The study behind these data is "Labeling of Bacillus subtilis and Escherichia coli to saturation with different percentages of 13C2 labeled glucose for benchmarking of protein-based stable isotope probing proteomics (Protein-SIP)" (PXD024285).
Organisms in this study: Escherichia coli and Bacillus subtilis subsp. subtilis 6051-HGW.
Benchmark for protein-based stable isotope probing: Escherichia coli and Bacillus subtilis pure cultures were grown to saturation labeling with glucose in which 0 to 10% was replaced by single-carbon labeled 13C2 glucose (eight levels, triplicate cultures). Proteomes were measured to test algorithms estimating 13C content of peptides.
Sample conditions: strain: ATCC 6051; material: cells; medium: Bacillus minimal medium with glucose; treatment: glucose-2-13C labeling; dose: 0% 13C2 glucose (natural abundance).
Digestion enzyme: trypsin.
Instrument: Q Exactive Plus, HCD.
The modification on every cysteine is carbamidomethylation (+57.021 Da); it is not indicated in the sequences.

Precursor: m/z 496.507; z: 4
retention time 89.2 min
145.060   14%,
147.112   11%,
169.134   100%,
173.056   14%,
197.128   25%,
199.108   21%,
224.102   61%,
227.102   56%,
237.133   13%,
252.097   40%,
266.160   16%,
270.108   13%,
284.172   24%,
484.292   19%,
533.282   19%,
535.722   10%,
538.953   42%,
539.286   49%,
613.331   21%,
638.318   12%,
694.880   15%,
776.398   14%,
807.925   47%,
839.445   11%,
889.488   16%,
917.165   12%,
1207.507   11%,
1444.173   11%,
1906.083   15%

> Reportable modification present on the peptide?
The answer is no.

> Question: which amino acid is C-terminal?
That is lysine (K).

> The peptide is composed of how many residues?
17 amino acid residues.

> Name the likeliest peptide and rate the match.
{"DGPVPELEKELYETVHK": "99%"}

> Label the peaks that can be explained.
147.112 = y1, 284.172 = y2, 484.292 = y4, 613.331 = y5, 776.398 = y6, 889.488 = y7, 694.880 = y11(2+), 807.925 = y13(2+), 538.953 = y13(3+), 173.056 = b2, 270.108 = b3, 266.160 = y2-H2O, 252.097 = b3-H2O, 145.060 = a2, 539.286 = y13(3+) 13C

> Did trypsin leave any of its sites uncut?
1 found, after K9.

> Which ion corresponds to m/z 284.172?
m/z 284.172 is identified as y2, representing the last 2 residues (HK), charge 1+.